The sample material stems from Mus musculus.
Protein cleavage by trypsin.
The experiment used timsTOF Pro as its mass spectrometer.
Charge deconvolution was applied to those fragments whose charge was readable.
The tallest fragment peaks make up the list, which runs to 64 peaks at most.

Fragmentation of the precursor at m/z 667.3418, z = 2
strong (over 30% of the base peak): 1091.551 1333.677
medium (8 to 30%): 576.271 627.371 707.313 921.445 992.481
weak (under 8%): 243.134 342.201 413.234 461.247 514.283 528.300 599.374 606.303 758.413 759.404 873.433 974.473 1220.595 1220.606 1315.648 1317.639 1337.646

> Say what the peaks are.
y4 461.247
y5 +D 576.271
y6 +M 707.313
y7 +K(hib) 921.445
y8 +A 992.481
y9 +V 1091.551
y10 +E 1220.595
b2 +IE 243.134
b3 +V 342.201
b5 +AK(hib) 627.371
b6 +M 758.413
b7 +D 873.433
y8-H2O 974.473
a5 599.374
precursor 1333.677
internal-EVAK(hib) 514.283

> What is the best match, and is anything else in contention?
IEVAK(hib)MDGTQR
Assignment confidence: strong